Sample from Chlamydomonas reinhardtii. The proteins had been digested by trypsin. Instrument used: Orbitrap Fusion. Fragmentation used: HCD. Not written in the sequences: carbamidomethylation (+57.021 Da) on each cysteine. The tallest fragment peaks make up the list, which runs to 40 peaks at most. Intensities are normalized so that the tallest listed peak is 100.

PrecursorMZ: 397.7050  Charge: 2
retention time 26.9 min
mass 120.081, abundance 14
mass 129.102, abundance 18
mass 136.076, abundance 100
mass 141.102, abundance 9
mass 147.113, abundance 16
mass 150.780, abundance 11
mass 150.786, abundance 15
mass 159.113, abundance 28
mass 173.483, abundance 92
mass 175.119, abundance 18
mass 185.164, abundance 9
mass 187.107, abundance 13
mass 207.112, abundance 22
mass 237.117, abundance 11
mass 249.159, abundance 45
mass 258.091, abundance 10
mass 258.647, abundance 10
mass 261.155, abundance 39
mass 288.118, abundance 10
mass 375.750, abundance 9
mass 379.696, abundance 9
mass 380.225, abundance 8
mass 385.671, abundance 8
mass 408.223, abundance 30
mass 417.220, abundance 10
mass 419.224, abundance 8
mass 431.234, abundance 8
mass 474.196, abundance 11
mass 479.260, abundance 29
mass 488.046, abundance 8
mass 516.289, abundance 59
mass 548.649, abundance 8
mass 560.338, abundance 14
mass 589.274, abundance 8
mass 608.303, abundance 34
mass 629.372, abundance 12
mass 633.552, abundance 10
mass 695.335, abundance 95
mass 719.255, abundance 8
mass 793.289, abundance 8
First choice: VSEAFGGK [0.99]
Modified residues: none
Explained intensity: 37%
Cleavages seen: 6 of 7
Taxon: Chlamydomonas reinhardtii
Residues whose order the peaks leave open: none
Explained peaks:
mz,ion
147.113,y1 +K
261.155,y3 +GG
408.223,y4 +F
479.260,y5 +A
608.303,y6 +E
695.335,y7 +S
187.107,b2 +VS
129.102,y1-H2O
159.113,a2
288.118,internal-SEA
120.081,immonium F